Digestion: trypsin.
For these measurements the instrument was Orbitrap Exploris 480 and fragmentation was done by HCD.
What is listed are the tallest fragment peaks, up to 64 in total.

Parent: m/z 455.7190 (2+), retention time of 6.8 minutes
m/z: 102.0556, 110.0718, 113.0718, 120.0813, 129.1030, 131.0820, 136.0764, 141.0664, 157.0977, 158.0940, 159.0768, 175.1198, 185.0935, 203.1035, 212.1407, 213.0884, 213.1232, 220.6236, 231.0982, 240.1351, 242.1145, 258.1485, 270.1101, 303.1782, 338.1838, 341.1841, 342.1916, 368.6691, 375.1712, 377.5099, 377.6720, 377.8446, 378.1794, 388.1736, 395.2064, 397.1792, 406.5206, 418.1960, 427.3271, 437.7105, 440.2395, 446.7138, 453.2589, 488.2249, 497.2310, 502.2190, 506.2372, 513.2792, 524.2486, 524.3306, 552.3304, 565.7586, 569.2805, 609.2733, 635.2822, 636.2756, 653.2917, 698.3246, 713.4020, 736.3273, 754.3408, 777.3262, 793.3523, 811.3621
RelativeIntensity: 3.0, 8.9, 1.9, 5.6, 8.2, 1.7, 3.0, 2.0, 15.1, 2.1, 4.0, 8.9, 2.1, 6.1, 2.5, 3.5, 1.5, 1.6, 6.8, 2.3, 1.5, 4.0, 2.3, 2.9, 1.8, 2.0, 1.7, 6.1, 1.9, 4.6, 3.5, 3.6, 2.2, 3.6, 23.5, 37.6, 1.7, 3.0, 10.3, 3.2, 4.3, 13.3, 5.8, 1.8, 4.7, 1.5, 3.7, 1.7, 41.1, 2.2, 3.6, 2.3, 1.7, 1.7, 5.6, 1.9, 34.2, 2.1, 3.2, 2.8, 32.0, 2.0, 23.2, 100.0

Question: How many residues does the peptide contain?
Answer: A total of 8 residues.

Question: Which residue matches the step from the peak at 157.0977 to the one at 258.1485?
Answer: Observed difference: 101.0508. Matching residue: threonine (T). Residue mass: 101.0477.

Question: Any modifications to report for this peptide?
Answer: No, none to report.

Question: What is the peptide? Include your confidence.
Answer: {"VGTEEGYR": "99%"}

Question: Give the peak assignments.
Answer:
102.06: E immonium
129.10: a2
131.08: internal-GT-CO
136.08: Y immonium
141.07: internal-GT-H2O
157.10: b2
158.09: y1-NH3
159.08: internal-GT
175.12: y1
203.10: internal-TE-CO
213.09: internal-TE-H2O
231.10: internal-TE
240.14: b3-H2O
258.15: b3
338.18: y2
368.67: y6-H2O^2+
377.67: y6^2+
378.18: y3-NH3
395.21: y3
397.18: y7-H2O^2+
446.71: parent-H2O^2+
506.24: y4-H2O
524.25: y4
635.28: y5-H2O
653.29: y5
754.34: y6
793.35: y7-H2O
811.36: y7
Likely also present: RPAQVVSIHTQK (3+, m/z 455.27): b4 453.26, y4 513.28, b5 552.33, y6 713.40